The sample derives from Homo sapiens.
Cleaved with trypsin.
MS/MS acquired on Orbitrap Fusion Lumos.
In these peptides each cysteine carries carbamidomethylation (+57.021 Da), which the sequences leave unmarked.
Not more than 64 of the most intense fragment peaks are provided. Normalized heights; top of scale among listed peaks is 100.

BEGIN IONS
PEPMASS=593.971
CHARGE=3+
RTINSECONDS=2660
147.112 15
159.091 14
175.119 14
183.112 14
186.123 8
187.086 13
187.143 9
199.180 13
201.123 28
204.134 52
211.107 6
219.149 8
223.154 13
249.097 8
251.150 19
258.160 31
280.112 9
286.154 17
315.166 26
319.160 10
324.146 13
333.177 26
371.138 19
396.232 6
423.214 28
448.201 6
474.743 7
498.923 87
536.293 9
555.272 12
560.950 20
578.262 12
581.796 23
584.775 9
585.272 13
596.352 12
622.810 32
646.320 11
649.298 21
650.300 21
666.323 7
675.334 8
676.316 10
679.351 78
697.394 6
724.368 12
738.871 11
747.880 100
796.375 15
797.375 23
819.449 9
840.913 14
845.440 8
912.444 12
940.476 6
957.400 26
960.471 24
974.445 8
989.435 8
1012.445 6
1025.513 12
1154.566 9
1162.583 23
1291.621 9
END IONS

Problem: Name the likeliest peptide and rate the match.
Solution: VWHLVRPTDEVDEGK
Conf.: 0.99
Competing matches: n/a

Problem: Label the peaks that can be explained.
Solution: y1 at 147.112, y2 at 204.134, y3 at 333.177, y4 at 448.201, y6 at 676.316, y9 at 989.435, y11^2 at 622.810, y12^2 at 679.351, y13^2 at 747.880, y13^3 at 498.923, y14^2 at 840.913, y14^3 at 560.950, b2 at 286.154, b3 at 423.214, b4 at 536.293, b6^2 at 396.232, b12^2 at 724.368, y2-H2O at 186.123, y3-H2O at 315.166, y13-H2O^2 at 738.871, a2 at 258.160, HL-CO internal at 223.154, HL internal at 251.150, WH internal at 324.146, imm. W at 159.091